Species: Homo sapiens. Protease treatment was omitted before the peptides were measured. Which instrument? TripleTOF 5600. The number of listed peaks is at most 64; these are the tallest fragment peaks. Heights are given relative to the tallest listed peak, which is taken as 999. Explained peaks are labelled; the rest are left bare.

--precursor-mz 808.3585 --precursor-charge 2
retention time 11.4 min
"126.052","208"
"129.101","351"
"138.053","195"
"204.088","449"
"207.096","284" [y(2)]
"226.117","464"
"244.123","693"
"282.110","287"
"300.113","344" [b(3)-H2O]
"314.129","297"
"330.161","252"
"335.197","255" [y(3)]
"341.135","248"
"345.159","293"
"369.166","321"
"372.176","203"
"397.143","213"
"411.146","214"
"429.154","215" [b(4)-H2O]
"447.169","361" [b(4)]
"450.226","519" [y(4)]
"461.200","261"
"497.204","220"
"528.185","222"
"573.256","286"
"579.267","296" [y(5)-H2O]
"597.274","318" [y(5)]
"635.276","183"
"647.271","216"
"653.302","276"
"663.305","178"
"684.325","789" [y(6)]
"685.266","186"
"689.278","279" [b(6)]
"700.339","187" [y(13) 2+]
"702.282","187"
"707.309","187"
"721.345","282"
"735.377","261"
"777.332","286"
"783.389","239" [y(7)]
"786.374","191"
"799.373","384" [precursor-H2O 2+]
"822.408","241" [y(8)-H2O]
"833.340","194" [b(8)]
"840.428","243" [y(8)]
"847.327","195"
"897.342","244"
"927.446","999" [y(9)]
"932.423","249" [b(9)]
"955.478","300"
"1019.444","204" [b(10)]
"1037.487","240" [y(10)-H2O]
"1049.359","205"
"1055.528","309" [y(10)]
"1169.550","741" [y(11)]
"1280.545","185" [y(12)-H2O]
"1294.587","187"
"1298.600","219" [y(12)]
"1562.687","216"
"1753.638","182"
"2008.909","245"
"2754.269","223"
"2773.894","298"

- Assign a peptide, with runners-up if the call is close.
  DTTENQSGVSFDKTS
Confidence in the match: very high